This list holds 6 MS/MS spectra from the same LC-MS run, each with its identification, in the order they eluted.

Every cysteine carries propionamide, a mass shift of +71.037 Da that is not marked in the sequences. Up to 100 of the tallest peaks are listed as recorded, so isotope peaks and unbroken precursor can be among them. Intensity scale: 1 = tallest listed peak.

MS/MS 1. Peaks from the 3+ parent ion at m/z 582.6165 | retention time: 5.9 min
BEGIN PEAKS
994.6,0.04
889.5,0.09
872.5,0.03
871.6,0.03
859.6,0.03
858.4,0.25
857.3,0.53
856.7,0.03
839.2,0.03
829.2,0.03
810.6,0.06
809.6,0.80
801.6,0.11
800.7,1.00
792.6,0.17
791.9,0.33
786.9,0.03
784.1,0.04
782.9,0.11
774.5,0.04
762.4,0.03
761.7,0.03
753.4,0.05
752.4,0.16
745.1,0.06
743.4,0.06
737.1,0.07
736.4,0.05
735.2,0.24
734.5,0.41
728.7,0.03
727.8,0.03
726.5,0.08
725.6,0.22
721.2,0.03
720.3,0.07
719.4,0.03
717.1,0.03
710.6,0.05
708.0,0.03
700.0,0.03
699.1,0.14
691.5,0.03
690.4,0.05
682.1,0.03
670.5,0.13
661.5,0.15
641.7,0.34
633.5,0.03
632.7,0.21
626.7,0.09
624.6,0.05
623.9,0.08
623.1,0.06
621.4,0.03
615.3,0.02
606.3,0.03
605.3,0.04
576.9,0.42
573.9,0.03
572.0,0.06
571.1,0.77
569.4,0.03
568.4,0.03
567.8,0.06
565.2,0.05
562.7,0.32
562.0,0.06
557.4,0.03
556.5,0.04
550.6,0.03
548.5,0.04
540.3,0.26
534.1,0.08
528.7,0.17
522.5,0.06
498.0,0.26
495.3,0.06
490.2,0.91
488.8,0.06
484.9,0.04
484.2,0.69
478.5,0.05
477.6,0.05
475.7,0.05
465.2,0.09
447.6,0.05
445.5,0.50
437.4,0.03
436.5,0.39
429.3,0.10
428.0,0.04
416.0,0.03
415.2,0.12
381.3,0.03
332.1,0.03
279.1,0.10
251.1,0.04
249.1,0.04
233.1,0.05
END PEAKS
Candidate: YDADRVHHEKYGQK (99%)
Mods: none | Chemical formula: C76H112N24O24 | Calculated mass: 1744.8281 Da | Intensity explained: 50% | Bond coverage: 9 of 13 | Protein match: Nitroreductase family protein (CPZ25_002615, A0A4P9C4L3) | Taxon: Eubacterium maltosivorans | Order taken from the database: A3-D4, R5-V6, Y11-Q13
Identified fragments: y4 (495.3) | y6 (752.4) | y7 (889.5) | y7++ (445.5) | y10++ (641.7) | y12++ (734.5) | y12+++ (490.2) | y13++ (791.9) | b2 (279.1) | b4 (465.2) | b6 (720.3) | b7 (857.3) | b7++ (429.3) | b8 (994.6) | b8++ (498.0) | b9++ (562.7) | b10++ (626.7) | b13++ (800.7) | y12-H2O++ (725.6) | y13-H2O++ (782.9) | a2 (251.1) | y11++ or b11-H2O++ (699.1) | precursor-H2O+++ (576.9) | b6 isotope (721.2) | y6 isotope (753.4) | b7 isotope (858.4)

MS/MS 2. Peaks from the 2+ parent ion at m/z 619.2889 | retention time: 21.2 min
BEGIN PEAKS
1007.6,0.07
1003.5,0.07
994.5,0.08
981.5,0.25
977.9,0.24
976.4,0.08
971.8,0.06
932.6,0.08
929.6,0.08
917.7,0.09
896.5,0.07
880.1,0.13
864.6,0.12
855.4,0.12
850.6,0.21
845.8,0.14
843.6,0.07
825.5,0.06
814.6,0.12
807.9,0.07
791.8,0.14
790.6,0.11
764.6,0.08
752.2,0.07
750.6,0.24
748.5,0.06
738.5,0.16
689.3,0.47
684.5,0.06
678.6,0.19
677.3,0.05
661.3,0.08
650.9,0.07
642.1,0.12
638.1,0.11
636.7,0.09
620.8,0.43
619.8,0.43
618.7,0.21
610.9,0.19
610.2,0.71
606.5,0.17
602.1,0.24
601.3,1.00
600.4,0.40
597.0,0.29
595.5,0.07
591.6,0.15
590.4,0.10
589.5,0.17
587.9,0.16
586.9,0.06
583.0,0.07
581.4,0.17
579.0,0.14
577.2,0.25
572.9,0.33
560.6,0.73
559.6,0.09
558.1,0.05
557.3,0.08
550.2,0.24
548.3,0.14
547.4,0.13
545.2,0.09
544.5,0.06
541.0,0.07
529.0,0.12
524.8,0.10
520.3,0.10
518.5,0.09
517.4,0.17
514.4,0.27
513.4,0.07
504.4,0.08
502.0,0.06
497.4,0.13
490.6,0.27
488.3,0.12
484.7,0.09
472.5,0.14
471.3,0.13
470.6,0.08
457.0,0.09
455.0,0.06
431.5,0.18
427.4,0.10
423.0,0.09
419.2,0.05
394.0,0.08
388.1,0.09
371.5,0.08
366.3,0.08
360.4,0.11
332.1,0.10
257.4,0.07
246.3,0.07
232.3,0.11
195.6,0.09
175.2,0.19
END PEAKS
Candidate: NAAMTATSIDDK (98%)
Mods: none | Chemical formula: C49H84N14O21S | Calculated mass: 1236.5656 Da | Intensity explained: 18% | Bond coverage: 5 of 11 | Protein match: LemA family protein (CPZ25_016500, A0A4P9CB78) | Taxon: Eubacterium maltosivorans | Order taken from the database: N1-A3, T5-A6, T7-S8, I9-D10, D11-K12
Identified fragments: y6 (678.6) | y8 (850.6) | y9 (981.5) | b3 (257.4) | b6 (560.6) | b8 (748.5) | b10 (976.4) | b5-H2O (471.3) | b9-H2O (843.6) | a4 or y3-NH3 (360.4) | b5-NH3 or y4-H2O (472.5) | precursor-H2O++ (610.2)

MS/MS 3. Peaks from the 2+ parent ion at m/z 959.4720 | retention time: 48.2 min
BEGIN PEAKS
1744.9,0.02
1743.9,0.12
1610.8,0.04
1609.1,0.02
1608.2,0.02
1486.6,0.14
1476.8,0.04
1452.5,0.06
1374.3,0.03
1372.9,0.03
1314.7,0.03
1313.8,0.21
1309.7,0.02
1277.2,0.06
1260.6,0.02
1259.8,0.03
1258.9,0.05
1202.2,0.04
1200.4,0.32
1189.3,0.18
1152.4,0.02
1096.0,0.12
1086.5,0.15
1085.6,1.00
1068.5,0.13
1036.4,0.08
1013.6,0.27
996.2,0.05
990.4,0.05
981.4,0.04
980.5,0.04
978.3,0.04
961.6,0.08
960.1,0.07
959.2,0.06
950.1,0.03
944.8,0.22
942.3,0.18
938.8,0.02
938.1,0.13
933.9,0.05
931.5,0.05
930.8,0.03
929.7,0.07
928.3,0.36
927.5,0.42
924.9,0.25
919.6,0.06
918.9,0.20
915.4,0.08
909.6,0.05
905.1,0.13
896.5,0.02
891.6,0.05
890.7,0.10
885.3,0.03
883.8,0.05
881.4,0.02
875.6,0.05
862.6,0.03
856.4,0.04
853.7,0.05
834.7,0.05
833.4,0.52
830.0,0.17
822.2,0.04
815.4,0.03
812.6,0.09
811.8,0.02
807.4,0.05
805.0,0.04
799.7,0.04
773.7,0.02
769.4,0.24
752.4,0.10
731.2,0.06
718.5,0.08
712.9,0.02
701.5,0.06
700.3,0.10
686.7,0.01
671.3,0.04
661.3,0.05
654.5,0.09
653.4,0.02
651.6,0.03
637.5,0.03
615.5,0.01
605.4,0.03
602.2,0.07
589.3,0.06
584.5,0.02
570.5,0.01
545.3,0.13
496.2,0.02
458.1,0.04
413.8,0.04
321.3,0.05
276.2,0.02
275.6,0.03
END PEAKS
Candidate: M(ox)QSNKIDPNTLDLQER (99%)
Mods: oxidation on M1 | Chemical formula: C78H132N24O30S | Calculated mass: 1916.9262 Da | Intensity explained: 37% | Bond coverage: 7 of 15 | Protein match: Small ribosomal subunit protein uS5 (rpsE, A0A4P9CAI4) | Taxon: Eubacterium maltosivorans | Order taken from the database: M1-Q2, S3-K5, P8-D12, Q14-E15
Identified fragments: y4 (545.3) | y9 (1085.6) | y10 (1200.4) | y11 (1313.8) | b2 (276.2) | b5 (605.4) | b6 (718.5) | b7 (833.4) | b13 (1486.6) | b15 (1743.9) | y7-H2O (856.4) | y9-NH3 (1068.5) | y13-H2O++ (769.4) | b6-H2O (700.3) | b7-H2O (815.4) | y9 isotope (1086.5) | y11 isotope (1314.7) | b15 isotope (1744.9)

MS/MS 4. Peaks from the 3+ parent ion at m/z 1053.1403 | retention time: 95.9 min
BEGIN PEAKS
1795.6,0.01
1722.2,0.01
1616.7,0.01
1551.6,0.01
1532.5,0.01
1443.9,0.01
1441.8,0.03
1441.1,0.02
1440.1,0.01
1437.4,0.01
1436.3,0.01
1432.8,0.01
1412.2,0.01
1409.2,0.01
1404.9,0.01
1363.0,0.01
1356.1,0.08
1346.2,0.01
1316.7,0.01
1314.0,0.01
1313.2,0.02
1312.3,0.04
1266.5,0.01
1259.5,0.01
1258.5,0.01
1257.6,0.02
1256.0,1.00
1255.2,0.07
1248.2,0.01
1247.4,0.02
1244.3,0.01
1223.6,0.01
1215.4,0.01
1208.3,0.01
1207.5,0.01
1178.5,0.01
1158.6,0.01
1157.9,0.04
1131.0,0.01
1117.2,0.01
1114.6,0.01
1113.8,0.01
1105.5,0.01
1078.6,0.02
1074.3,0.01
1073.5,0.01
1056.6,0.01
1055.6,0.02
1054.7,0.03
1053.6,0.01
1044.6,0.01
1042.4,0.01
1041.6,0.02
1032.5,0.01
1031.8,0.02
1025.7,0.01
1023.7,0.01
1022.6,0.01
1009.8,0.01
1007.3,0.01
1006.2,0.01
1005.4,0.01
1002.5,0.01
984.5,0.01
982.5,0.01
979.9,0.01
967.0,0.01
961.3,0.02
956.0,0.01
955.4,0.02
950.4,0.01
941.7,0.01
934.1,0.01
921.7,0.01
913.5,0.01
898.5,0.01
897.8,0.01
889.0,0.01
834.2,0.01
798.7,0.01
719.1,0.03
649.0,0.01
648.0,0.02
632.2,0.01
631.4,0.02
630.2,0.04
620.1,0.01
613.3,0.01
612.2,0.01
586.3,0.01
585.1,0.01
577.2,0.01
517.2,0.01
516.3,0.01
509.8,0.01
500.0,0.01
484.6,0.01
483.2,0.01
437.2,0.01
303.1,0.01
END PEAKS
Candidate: FEGNSIPVSAFVDNEDGTYM(ox)AGSSAYEKR (90%)
Mods: oxidation on M20 | Chemical formula: C136H201N35O50S | Calculated mass: 3156.3982 Da | Intensity explained: 60% | Bond coverage: 6 of 28 | Protein match: Pyruvate:ferredoxin oxidoreductase (nifJ, A0A4P9C5U9) | Taxon: Eubacterium maltosivorans | Order taken from the database: F1-N4, P7-V8, S9-A10, F11-D16, G17-R29
Identified fragments: y13++ (719.1) | y19++ (1078.6) | y21++ (1157.9) | y23++ (1256.0) | y24++ (1312.3) | y25++ (1356.1) | y23-NH3++ (1247.4) | b6-H2O (630.2)

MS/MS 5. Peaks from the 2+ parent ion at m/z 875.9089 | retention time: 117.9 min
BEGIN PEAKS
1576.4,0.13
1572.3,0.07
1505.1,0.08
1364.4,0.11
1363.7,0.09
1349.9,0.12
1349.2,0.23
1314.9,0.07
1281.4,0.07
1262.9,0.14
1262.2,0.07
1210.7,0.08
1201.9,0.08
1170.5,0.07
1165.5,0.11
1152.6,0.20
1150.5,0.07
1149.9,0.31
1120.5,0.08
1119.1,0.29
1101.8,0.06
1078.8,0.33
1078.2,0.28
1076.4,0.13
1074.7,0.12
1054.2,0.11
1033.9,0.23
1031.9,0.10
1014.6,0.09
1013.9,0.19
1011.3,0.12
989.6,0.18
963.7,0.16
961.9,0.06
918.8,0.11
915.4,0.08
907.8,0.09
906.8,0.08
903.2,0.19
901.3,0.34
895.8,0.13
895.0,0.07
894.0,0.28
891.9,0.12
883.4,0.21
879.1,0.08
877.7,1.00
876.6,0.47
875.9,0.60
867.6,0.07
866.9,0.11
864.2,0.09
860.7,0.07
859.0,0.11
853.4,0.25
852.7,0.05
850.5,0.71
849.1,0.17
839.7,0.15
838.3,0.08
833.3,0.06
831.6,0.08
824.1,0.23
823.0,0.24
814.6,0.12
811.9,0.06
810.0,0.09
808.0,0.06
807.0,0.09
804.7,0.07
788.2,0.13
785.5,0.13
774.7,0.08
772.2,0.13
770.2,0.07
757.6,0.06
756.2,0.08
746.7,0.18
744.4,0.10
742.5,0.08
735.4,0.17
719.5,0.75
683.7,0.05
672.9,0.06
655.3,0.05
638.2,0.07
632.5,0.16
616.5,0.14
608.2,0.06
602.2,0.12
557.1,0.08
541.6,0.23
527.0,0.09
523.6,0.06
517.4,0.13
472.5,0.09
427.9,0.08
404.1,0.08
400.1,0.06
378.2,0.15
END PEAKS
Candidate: GAMQTLADIMSDDNLR (99%)
Mods: none | Chemical formula: C70H119N21O27S2 | Calculated mass: 1749.8026 Da | Intensity explained: 23% | Bond coverage: 8 of 15 | Protein match: Aspartate aminotransferase (CPZ25_001700, A0A4P9C666) | Taxon: Eubacterium maltosivorans | Order taken from the database: G1-A2, M3-Q4, T5-L6, D8-I9, D13-R16
Identified fragments: y4 (517.4) | y5 (632.5) | y6 (719.5) | y7 (850.5) | y9 (1078.8) | y10 (1149.9) | y12 (1363.7) | y14++ (811.9) | b6 (602.2) | b9 (901.3) | y7-NH3 (833.3) | b7-H2O (655.3) | b9-H2O (883.4) | precursor-H2O++ (866.9)

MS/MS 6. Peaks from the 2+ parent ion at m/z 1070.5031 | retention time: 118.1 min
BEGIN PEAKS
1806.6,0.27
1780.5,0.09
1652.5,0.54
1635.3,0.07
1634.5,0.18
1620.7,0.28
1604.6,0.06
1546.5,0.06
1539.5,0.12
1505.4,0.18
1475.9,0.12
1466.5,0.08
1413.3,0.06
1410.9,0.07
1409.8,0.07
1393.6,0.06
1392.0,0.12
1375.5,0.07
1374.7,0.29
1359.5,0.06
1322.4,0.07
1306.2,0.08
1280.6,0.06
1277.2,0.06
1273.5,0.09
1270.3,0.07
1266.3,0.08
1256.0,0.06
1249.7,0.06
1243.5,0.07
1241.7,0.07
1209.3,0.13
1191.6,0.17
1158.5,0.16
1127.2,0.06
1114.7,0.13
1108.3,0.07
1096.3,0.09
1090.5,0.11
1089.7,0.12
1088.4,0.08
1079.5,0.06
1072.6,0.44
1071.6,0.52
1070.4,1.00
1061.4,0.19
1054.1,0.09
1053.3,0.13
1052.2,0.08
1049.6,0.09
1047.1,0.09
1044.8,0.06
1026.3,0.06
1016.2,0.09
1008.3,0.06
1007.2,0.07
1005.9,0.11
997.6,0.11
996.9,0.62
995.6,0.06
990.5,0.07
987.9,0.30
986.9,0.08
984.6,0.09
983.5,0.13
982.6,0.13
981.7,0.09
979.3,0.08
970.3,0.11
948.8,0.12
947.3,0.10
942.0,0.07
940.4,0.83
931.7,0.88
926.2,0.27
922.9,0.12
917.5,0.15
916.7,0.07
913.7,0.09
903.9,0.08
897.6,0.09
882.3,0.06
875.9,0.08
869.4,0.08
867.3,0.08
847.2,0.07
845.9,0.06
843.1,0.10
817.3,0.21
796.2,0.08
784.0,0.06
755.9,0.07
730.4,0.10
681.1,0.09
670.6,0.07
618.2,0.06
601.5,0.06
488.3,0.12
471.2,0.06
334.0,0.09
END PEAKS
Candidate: WFGEDMTDNINSEIKVIE (99%)
Mods: none | Chemical formula: C94H142N22O33S | Calculated mass: 2138.9830 Da | Intensity explained: 42% | Bond coverage: 15 of 17 | Protein match: Amino acid ABC transporter substrate-binding protein (CPZ25_001720, A0A4P9C3Y4) | Taxon: Eubacterium maltosivorans | Order taken from the database: W1-F2, G3-E4
Identified fragments: y4 (488.3) | y6 (730.4) | y7 (817.3) | y8 (931.7) | y10 (1158.5) | y11 (1273.5) | y12 (1374.7) | y13 (1505.4) | y14 (1620.7) | y16 (1806.6) | y16++ (903.9) | b2 (334.0) | b7 (867.3) | b9 (1096.3) | b10 (1209.3) | b13 (1539.5) | b14 (1652.5) | b15 (1780.5) | b16++ (940.4) | b17++ (996.9) | y4-NH3 (471.2) | y9-H2O (1026.3) | b11-NH3 (1306.2) | b14-H2O (1634.5) | precursor-H2O++ (1061.4) | b14-H2O isotope (1635.3)

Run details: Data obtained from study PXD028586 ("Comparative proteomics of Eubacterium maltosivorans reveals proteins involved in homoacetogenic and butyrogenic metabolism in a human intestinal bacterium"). The sample derives from Eubacterium maltosivorans. Digest: trypsin. Instrument = LTQ Orbitrap; fragmentation = CID. Low-resolution MS/MS; allow 0.5 m/z on fragment masses.